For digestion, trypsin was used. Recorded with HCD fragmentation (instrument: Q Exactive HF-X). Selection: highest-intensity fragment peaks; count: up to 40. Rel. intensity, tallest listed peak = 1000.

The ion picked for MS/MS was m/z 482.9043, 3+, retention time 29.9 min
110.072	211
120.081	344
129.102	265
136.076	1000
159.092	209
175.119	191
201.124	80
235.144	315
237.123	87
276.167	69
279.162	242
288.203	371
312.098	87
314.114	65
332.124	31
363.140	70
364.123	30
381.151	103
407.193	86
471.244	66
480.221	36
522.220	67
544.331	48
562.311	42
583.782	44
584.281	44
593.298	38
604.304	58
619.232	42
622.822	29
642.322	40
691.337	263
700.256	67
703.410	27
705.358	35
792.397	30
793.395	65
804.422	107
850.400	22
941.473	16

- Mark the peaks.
  136.08 immonium Y | 288.20 y2 | 235.14 a2 | 691.34 y6 | 110.07 immonium H | 175.12 y1 | 804.42 y7 | 381.15 ENH internal | 201.12 IS internal | 363.14 ENH-H2O internal | 471.24 y8++ | 604.30 y5 | 584.28 y10-H2O++ 13C | 583.78 y10-H2O++ | 642.32 y11++ | 480.22 VENH internal | 941.47 y8

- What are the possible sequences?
  YVENHISSNDLR, 0.99

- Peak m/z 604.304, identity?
  Assignment for m/z 604.304: y5, i.e. the last 5 residues (SNDLR), charge 1+.